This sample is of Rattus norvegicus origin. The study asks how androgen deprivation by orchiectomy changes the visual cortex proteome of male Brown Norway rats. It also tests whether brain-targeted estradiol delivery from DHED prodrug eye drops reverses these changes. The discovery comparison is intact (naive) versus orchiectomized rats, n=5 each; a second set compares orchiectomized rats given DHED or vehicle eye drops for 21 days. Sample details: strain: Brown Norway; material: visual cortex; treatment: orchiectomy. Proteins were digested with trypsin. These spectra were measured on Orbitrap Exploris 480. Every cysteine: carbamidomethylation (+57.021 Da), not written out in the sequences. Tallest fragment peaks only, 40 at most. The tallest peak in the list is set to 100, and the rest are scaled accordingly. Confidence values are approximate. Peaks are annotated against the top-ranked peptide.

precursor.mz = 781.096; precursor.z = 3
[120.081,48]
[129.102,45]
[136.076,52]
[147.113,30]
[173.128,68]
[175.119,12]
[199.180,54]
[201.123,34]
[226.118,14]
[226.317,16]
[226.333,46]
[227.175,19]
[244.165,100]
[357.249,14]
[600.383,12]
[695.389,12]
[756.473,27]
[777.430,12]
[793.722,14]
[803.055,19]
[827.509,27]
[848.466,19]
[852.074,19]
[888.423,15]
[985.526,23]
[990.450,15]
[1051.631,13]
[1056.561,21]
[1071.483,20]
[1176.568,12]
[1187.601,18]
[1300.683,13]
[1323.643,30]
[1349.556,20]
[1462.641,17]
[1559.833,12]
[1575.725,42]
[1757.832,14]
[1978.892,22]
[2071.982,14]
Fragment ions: 175.119 is y1, 600.383 is y5, 756.473 is y7, 827.509 is y8, 1056.561 is y20++
Hits: {"TKVIESTQDLGNDLAGVLALQR": "60%"}
Likely co-fragmented peptide: TVYGGGCSEMLMAHAVTMLASR (3+, m/z 781.36): 201.123 is b2, 777.430 is y7, 848.466 is y8, 985.526 is y9, 1187.601 is y11, 1300.683 is y12, 1978.892 is y19